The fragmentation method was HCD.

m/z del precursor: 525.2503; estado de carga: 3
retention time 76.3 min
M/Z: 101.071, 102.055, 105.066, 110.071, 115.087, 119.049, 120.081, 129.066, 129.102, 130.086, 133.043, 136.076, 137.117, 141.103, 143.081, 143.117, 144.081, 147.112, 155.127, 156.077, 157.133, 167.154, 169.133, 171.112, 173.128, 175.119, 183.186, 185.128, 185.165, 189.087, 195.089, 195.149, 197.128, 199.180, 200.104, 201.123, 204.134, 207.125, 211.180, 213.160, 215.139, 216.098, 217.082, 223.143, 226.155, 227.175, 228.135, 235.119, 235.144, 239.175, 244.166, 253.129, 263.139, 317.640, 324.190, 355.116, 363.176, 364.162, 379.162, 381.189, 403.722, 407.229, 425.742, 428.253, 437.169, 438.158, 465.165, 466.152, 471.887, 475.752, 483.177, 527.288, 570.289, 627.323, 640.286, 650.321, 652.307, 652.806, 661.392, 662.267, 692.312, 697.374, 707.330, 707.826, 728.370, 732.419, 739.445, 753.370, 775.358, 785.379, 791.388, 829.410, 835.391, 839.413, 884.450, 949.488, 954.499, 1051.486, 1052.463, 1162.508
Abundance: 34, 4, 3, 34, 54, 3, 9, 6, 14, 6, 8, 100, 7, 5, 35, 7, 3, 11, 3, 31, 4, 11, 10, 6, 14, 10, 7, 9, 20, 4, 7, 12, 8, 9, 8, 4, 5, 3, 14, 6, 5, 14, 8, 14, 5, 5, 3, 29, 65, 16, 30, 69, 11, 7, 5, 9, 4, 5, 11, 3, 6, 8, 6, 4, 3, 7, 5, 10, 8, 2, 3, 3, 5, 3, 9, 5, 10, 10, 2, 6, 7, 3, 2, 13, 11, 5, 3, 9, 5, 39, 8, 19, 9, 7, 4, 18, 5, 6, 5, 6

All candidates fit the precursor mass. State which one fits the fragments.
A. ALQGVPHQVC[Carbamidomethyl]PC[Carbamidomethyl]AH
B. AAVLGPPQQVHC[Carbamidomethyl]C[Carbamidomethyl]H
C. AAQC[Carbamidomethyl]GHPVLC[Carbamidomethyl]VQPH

C fits best. Matches among the b and y ions: 2 for A, 3 for B and 8 for C.

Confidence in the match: high
Peak assignments: imm. Q 101.071; imm. H 110.071; a2 115.087; imm. C(cam) 133.043; b2 143.081; y1 156.077; y2-H2O 235.119; y2 253.129; int(C[Carbamidomethyl]GH) 355.116; y3-H2O 363.176; y3-NH3 364.162; y3 381.189; int(QC[Carbamidomethyl]GH) 483.177; y5 640.286; y11²⁺ 652.307; y11²⁺ iso1 652.806; int(PVLC[Carbamidomethyl]VQ) 697.374; y12-NH3²⁺ 707.826; y6 753.370; y8 949.488